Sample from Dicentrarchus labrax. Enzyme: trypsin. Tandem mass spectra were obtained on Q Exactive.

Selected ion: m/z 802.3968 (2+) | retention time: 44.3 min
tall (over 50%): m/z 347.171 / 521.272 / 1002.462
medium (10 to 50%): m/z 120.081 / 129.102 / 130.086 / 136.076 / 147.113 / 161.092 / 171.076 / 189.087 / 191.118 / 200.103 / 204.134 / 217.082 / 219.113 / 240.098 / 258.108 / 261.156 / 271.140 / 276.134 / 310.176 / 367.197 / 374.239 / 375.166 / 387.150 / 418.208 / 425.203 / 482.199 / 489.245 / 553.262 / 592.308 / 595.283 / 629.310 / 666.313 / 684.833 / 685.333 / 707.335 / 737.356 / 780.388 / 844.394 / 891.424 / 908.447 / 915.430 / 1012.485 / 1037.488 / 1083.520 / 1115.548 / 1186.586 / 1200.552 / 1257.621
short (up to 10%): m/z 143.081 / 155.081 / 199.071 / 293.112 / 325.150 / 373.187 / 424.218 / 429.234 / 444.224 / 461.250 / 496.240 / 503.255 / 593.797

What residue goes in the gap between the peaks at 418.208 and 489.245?
Spacing 71.037 -> alanine (A), residue mass 71.037.

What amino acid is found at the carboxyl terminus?
K, that is, lysine.

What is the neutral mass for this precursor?
Multiplying (m/z − 1.00728) by 2 gives a neutral mass of 1602.779 Da.

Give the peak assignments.
147.113 [y1], 204.134 [y2], 367.197 [y3], 424.218 [y4], 521.272 [y5], 592.308 [y6], 707.335 [y7], 844.394 [y8], 915.430 [y9], 1002.462 [y10], 1115.548 [y11], 1186.586 [y12], 593.797 [y12++], 1257.621 [y13], 629.310 [y13++], 219.113 [b2], 347.171 [b3], 418.208 [b4], 489.245 [b5], 1012.485 [b10], 1083.520 [b11], 129.102 [y1-H2O], 130.086 [y1-NH3], 684.833 [y14-NH3++], 191.118 [a2], 461.250 [a5], 143.081 [int. AA], 155.081 [int. PG], 200.103 [int. QA], 271.140 [int. QAA], 276.134 [int. FQ], 375.166 [int. PGYG], 120.081 [imm(F)], 136.076 [imm(Y)], 685.333 [y14-NH3++ iso1]

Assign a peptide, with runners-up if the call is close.
AFQAAISAHDAPGYGK
Estimated confidence: 99%
Probably co-isolated: TSSEYEQNLGADYK (2+, m/z 802.86): 189.087 [b2], 310.176 [y2], 425.203 [y3], 496.240 [y4], 553.262 [y5], 780.388 [y7], 908.447 [y8], 1037.488 [y9], 1200.552 [y10]